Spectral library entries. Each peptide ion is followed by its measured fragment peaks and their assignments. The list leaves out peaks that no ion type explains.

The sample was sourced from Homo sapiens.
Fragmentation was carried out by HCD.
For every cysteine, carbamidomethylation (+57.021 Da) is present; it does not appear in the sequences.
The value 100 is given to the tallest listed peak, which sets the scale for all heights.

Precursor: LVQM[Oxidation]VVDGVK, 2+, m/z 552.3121
101.0715|20 immonium Q
129.1026|33 y(1)-18
130.0865|15 y(1)-17
147.1130|27 y(1)
185.1651|100 a(2)
213.1600|20 b(2)
228.1342|8 internal VQ
276.1015|6 internal QM[Oxidation]
303.2025|26 y(3)
341.2183|8 b(3)
371.1925|5 internal VVDG
418.2297|21 y(4)
437.2288|31 y(8)-18(2+)
446.2339|7 y(8)(2+)
517.2985|24 y(5)
616.3671|28 y(6)
699.4050|15 y(7)-64
763.4031|21 y(7)
827.4631|20 y(8)-64
873.4520|5 y(8)-18
874.4354|15 y(8)-17
891.4612|23 y(8)
990.5309|5 y(9)
Confidence: 99%

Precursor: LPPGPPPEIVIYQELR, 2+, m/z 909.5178
136.0756|13 immonium Y
175.1190|6 y(1)
183.1489|61 a(2)
211.1438|43 b(2)
252.1337|15 internal PPG
288.2030|12 y(2)
290.1855|5 b(3)-18
337.2225|5 a(4)
349.1870|8 internal PPGP
365.2190|10 b(4)
434.2758|6 a(5)
462.2708|7 b(5)
545.3024|4 y(4)
678.8782|22 y(11)(2+)
679.3808|27 y(11)(2+) 13C
708.3675|5 y(5)
727.4081|28 y(12)(2+)
804.4465|15 y(14)(2+)
821.4515|5 y(6)
852.9693|100 y(15)(2+)
900.9983|7 prec-17(2+)
920.5205|8 y(7)
1033.6116|7 y(8)
1145.6130|5 y(9)-17
1259.6993|17 y(10)
1356.7517|25 y(11)
1357.7545|28 y(11) 13C
1453.8079|16 y(12)
1454.8024|25 y(12) 13C
1510.8248|14 y(13)
1511.8317|25 y(13) 13C
1607.8834|73 y(14)
Confidence: 99%

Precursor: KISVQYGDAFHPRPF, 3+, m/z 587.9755
110.0719|20 immonium H
120.0813|8 immonium F
136.0764|5 immonium Y
159.1133|11 internal SV-28
187.1080|7 internal SV
224.1764|4 b(2)-18
228.1347|3 internal VQ
242.1873|4 b(2)
254.1617|19 internal PR
263.1393|10 y(2)
285.1359|3 internal FH
315.1671|8 internal SVQ
327.1799|10 y(5)(2+)
336.1201|3 internal YGD
356.1746|2 internal AFH
419.2421|3 y(3)
428.2893|1 b(4)
436.2316|3 y(7)(2+)
464.1801|3 internal QYGD
499.2639|1 y(4)-17
516.2943|100 y(4)
522.2560|1 y(9)(2+)
556.3476|1 b(5)
603.7919|3 y(10)(2+)
604.2927|3 y(10)(2+) 13C
653.3531|24 y(5)
658.8157|6 y(11)-18(2+)
659.3107|10 y(11)-17(2+)
667.8218|3 y(11)(2+)
760.8710|5 y(13)(2+)
800.4228|7 y(6)
871.4596|13 y(7)
891.4597|4 b(8)
945.4745|1 b(9)-17
962.4971|3 b(9)
986.4873|4 y(8)
1043.5094|17 y(9)
1206.5703|14 y(10)
1317.6005|3 y(11)-17
Confidence: 99%